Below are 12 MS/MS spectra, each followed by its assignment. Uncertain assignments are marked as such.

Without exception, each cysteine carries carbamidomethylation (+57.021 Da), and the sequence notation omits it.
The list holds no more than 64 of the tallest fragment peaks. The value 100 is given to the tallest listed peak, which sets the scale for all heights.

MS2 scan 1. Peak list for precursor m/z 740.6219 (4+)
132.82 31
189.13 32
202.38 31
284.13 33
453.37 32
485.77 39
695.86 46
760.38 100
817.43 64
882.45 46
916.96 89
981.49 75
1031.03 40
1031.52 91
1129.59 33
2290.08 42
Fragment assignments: y9(2+) at 485.77, y12(2+) at 695.86, y13(2+) at 760.38, y16(2+) at 916.96, y17(2+) at 981.49, y18(2+) at 1031.03, b21 at 2290.08, b3-H2O at 284.13, y18(2+) M+1 at 1031.52
Interpretation: DSVQTATPVVEAELEEQYSRGPGVLER, 90%

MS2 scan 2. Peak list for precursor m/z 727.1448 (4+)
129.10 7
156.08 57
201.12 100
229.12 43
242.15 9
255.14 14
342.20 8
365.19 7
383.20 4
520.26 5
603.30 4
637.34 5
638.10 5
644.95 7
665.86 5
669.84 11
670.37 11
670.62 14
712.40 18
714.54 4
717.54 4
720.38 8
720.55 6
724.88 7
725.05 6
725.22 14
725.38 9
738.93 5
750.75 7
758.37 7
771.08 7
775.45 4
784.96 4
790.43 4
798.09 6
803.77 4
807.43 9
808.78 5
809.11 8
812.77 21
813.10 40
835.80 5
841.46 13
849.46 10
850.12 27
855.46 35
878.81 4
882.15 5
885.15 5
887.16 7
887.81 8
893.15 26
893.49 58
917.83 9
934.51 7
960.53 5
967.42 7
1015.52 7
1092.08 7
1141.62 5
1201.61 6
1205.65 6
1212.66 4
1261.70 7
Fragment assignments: y1 at 156.08, y2 at 255.14, y3 at 383.20, y4 at 520.26, y6 at 758.37, y10 at 1201.61, y11(2+) at 669.84, y13(2+) at 790.43, y18(3+) at 712.40, y19(3+) at 750.75, y20(3+) at 812.77, y21(3+) at 855.46, y22(3+) at 893.15, b2 at 229.12, b3 at 342.20, y3-H2O at 365.19, y5-H2O at 603.30, b13-H2O(2+) at 775.45, a2 at 201.12, int. IQ at 242.15, y20(3+) M+1 at 813.10, y22(3+) M+1 at 893.49
Interpretation: DIIQWDLRTGKKIHSVKEHTHQVH, 99%

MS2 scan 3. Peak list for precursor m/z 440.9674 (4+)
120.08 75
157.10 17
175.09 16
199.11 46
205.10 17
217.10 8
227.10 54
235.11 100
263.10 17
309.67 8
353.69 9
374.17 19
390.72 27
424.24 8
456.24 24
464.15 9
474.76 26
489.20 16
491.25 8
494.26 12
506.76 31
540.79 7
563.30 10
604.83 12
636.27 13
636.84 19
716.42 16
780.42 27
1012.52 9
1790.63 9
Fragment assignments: y6 at 780.42, y6(2+) at 390.72, y7(2+) at 456.24, y8 at 1012.52, y8(2+) at 506.76, y9(2+) at 563.30, y10(2+) at 636.84, b2 at 263.10, b4 at 489.20, b5 at 636.27, y6-CH4SO at 716.42, y7-CH4SO(2+) at 424.24, y8-CH4SO(2+) at 474.76, y10-CH4SO(2+) at 604.83, a2 at 235.11, int. PE-CO at 199.11, int. PE at 227.10, int. FPE at 374.17, immonium F at 120.08
Interpretation: DFPEFLTMMARKM[Oxidation]K, 70%; or DFPEFLTMM[Oxidation]ARKMK, 20%
The doubt is over which residue is modified.

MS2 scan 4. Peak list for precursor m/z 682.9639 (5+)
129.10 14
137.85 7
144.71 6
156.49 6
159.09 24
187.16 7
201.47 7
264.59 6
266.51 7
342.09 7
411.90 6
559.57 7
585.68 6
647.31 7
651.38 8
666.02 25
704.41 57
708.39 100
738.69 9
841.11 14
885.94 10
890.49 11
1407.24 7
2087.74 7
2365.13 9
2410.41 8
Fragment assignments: y6 at 704.41, y7 at 890.49, y14(2+) at 885.94, y16(3+) at 666.02, b12(2+) at 708.39, b21(3+) at 841.11, immonium W at 159.09
Interpretation: DAKRLIGRKFDDPKIQQDMQHWPFRVVS, 60%; or something unlisted, 40%

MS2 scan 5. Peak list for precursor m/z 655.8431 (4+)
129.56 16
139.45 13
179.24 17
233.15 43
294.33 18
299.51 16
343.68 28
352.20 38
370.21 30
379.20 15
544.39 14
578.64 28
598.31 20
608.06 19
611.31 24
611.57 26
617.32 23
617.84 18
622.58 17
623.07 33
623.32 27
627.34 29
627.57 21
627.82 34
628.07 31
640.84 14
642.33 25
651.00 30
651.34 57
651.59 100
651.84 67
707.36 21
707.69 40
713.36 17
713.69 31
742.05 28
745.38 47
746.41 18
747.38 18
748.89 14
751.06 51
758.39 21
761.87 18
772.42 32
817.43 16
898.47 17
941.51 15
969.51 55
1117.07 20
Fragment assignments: y2 at 233.15, y3 at 370.21, y7 at 772.42, b8 at 898.47, b9 at 969.51, b11(2+) at 617.84, b13(2+) at 746.41, b15(3+) at 578.64, b19(3+) at 713.36, b20(3+) at 751.06, y3-H2O at 352.20, y13-H2O(2+) at 748.89, y14-H2O(2+) at 817.43, b20-H2O(2+) at 1117.07, precursor-H2O(4+) at 651.34, precursor-NH3(4+) at 651.59, precursor-NH3(4+) M+1 at 651.84, b19(3+) M+1 at 713.69
Interpretation: DQNRSILAAHKEKQNDTTSIHTI, 90%

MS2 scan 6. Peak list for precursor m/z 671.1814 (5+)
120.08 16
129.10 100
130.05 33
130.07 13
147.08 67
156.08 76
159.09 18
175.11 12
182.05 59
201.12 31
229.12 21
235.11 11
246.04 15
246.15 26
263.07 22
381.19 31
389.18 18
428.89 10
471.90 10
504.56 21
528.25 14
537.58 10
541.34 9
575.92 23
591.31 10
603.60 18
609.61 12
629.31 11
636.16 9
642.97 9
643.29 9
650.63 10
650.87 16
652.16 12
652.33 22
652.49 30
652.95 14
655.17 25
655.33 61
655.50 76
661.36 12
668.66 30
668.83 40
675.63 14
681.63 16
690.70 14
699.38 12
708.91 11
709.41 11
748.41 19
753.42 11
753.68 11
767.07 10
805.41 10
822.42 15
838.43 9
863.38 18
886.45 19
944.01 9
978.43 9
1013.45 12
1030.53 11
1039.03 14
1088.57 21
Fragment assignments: y2 at 175.11, y14(2+) at 708.91, b2 at 229.12, b5 at 541.34, b7 at 753.42, b14(2+) at 748.41, a2 at 201.12, y14(2+) M+1 at 709.41
Interpretation: DIIKAPDGRESTLVVKNVTAQTGIVGRMKVVG, 60%; or something unlisted, 40%

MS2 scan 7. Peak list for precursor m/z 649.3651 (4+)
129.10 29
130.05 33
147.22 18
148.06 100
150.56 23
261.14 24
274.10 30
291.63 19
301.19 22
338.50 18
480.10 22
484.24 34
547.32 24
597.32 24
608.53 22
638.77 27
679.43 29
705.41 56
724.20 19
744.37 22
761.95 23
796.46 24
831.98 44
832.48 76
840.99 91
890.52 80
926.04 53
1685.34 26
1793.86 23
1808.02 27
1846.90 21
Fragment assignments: y1 at 148.06, y2 at 261.14, y7 at 744.37, b12(2+) at 705.41, b13(2+) at 761.95, b15(2+) at 840.99, b16(2+) at 890.52, b17(2+) at 926.04, y1-H2O at 130.05, b14-H2O(2+) at 796.46, b15-H2O(2+) at 831.98, b15-NH3(2+) at 832.48, int. SGE at 274.10, int. PLSGE at 484.24, int. PLSGEL at 597.32
Interpretation: DKVEKINRLEAILSAVAPLSGELE, 90%

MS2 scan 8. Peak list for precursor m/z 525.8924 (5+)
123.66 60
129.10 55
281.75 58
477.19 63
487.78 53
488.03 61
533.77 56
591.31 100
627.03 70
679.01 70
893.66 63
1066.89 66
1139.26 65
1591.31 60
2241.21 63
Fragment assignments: y6 at 591.31, y21 at 2241.21, b9(2+) at 533.77, y1-H2O at 129.10
Interpretation: DRLAEEHSKLQKKLTVASGGDSKK, 60%; or something unlisted, 40%

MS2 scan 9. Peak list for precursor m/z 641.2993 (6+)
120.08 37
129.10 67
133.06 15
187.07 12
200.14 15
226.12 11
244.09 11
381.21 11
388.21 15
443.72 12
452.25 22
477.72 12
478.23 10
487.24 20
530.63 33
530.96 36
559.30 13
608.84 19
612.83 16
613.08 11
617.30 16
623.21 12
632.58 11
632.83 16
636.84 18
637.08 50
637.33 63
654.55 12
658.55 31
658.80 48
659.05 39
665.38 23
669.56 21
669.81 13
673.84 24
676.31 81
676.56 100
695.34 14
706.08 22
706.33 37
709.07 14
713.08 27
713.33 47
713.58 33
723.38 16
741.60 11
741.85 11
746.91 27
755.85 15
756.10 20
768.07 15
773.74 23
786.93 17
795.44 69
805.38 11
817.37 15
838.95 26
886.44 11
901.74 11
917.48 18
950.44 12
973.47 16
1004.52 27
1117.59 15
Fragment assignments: y3 at 381.21, y4 at 452.25, y6 at 695.34, b7 at 817.37, b8(2+) at 477.72, b13(2+) at 805.38, b17(3+) at 706.33, b23(3+) at 950.44, immonium F at 120.08
Interpretation: DRLSESEHFKNEHHNKQFDHDAFLGEDQAKSF, 90%

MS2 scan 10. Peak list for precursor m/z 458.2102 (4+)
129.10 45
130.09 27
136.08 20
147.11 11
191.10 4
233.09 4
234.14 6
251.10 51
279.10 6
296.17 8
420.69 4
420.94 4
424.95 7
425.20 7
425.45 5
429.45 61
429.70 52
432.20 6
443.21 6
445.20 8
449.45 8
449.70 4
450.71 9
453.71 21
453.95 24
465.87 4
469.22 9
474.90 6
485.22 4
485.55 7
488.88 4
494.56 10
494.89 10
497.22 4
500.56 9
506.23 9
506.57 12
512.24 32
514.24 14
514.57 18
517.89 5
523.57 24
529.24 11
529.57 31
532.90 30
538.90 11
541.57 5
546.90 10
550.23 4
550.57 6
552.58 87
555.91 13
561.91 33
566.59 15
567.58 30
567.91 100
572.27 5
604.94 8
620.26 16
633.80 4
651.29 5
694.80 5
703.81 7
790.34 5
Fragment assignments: y1 at 147.11, y2 at 234.14, y5(2+) at 296.17, y11(2+) at 633.80, y12(3+) at 474.90, y14(3+) at 572.27, y14(4+) at 429.45, b2 at 279.10, b8(2+) at 497.22, b10(2+) at 620.26, b11(3+) at 465.87, b12(3+) at 494.89, b13(3+) at 532.90, b14(3+) at 561.91, y1-H2O at 129.10, y1-NH3 at 130.09, b13-NH3(2+) at 790.34, a2 at 251.10, precursor-H2O(4+) at 453.71, precursor-NH3(4+) at 453.95, immonium Y at 136.08, y14(4+) M+1 at 429.70
Interpretation: DYERSGREMDRSNSK, 99%

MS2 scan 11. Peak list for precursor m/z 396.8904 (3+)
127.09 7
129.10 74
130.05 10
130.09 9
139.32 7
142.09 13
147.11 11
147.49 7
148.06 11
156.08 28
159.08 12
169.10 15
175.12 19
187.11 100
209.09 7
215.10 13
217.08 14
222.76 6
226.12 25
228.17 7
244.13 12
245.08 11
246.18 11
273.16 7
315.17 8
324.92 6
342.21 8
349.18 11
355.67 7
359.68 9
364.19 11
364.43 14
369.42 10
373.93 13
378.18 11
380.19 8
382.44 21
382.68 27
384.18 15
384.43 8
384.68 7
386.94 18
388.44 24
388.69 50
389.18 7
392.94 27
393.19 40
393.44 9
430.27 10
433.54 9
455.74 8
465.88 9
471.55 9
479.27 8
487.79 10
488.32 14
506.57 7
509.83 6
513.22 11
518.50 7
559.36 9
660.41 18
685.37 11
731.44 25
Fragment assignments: y1 at 147.11, y2 at 246.18, y4 at 488.32, y5 at 559.36, y6 at 660.41, y7 at 731.44, y8(2+) at 430.27, y9(2+) at 487.79, b2 at 215.10, y1-H2O at 129.10, y1-NH3 at 130.09, y2-H2O at 228.17, y9-NH3(2+) at 479.27, a2 at 187.11, int. ATA-H2O at 226.12, int. ATA at 244.13, int. DKA at 315.17, int. NKV at 342.21
Interpretation: DVDKATANKVK, 99%

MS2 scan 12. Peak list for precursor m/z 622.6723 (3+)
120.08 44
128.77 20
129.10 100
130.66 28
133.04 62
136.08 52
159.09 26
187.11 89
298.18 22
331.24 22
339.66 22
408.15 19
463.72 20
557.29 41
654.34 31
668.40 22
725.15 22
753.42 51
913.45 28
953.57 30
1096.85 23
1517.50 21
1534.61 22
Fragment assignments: y9 at 953.57, b5 at 557.29, b6 at 654.34, b7 at 753.42, b8 at 913.45, a2 at 187.11, int. PSI at 298.18, int. PSIKIE at 668.40, immonium C(cam) at 133.04
Interpretation: DVVKDPVCPSIKIEPIG, 90%

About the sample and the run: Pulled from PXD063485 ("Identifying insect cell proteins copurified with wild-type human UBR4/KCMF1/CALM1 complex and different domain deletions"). The sample was prepared from Trichoplusia ni. Recorded for this sample: strain: High Five cells; material: purified recombinant human UBR4/KCMF1/CALM1 complex with copurified insect proteins; extract: HisTrap affinity and size-exclusion purification. Enzyme used for proteolysis: Asp-N. Mass spectrometer Orbitrap Exploris 480, fragmentation HCD.